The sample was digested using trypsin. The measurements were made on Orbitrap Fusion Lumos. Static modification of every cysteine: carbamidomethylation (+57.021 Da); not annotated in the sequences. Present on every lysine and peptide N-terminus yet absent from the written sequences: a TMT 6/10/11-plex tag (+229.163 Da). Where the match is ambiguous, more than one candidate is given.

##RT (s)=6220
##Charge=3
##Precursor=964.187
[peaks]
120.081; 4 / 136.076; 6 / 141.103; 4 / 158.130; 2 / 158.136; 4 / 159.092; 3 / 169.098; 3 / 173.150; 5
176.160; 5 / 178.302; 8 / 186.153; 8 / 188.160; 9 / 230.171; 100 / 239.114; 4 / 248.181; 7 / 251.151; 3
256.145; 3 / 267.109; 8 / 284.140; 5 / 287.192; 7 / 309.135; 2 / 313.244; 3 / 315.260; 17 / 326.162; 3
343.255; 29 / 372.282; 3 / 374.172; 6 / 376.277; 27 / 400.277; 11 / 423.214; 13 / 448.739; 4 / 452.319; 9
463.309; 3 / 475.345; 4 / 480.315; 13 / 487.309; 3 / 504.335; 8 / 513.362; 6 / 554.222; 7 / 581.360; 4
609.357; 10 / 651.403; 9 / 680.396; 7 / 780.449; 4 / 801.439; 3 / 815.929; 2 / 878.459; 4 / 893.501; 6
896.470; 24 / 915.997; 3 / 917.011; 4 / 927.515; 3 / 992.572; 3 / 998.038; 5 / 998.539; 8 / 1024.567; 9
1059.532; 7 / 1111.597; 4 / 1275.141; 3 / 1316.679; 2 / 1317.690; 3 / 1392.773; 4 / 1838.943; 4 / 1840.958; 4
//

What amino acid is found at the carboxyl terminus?
Lysine [K].

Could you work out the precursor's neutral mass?
2889.539 Da, obtained as 3 × (m/z − 1.00728).

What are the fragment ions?
120.081 is imm. F, 136.076 is imm. Y, 141.103 is internal-PA-CO, 159.092 is imm. W, 169.098 is internal-PA, 230.171 is intact tag, 239.114 is internal-HE-CO, 256.145 is internal-PW-CO, 267.109 is internal-HE, 284.140 is internal-PW, 315.260 is a1, 343.255 is b1, 374.172 is internal-PFE, 376.277 is y1, 448.739 is b6²⁺, 452.319 is a2, 480.315 is b2, 487.309 is y2-NH3, 504.335 is y2, 581.360 is a3, 609.357 is b3, 651.403 is y3, 680.396 is b4, 780.449 is y4, 878.459 is b6-H2O, 896.470 is b6, 927.515 is y5, 998.038 is y14²⁺, 998.539 is y14²⁺ iso1, 1024.567 is y6, 1059.532 is b7, 1111.597 is y7, 1392.773 is y10

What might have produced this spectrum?
LHEATDYPWRPALSPFEFQK
Confidence: 99%

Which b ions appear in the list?
b1, b2, b3, b4, b6 and b7.

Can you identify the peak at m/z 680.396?
That peak, m/z 680.396, is b4: the first 4 residues (LHEA), charge 1+.

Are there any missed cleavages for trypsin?
Count: 0.